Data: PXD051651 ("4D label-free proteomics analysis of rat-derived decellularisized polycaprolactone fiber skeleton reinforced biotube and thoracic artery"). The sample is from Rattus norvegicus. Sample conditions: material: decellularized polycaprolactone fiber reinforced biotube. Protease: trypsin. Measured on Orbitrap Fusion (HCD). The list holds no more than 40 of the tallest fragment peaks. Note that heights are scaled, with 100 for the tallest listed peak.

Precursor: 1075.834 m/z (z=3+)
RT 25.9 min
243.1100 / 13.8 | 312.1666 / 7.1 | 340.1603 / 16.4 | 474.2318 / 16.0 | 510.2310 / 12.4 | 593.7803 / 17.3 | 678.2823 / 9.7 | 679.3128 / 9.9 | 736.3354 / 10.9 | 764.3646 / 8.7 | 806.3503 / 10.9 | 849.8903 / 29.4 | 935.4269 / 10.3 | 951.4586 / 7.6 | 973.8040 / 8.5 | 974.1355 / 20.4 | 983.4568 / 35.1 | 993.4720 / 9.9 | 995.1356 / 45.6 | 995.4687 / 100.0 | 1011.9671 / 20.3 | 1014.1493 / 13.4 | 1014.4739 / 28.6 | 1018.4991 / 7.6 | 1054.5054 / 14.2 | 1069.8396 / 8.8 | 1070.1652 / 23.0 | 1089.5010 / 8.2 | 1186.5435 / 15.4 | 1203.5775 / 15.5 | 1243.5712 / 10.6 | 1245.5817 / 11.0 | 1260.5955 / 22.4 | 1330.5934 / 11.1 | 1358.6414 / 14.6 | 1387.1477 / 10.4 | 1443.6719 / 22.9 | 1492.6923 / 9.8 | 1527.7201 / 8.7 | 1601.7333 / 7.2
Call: GGAGPP[Oxidation]GPEGGKGPAGPP[Oxidation]GPP[Oxidation]GTSGPP[Oxidation]GLQGM[Oxidation]P[Oxidation]GER - 35%
Measured neutral mass: 3224.480 Da
Identified fragments: 243.1100 = b4, 312.1666 = a5, 340.1603 = b5, 474.2318 = y4, 510.2310 = b7, 593.7803 = y11 2+, 678.2823 = y6, 736.3354 = b9, 764.3646 = b19 2+, 806.3503 = y7, 849.8903 = y17 2+, 951.4586 = y20-CH4SO 2+, 983.4568 = y20 2+, 1011.9671 = y21 2+, 1054.5054 = precursor-CH4SO 3+, 1069.8396 = precursor-H2O 3+, 1070.1652 = precursor-NH3 3+, 1089.5010 = y10, 1186.5435 = y11, 1203.5775 = b15, 1243.5712 = y12, 1245.5817 = y27 2+, 1260.5955 = b16, 1330.5934 = y13, 1358.6414 = y29 2+, 1387.1477 = y30 2+, 1443.6719 = y31 2+, 1527.7201 = b19, 1601.7333 = y16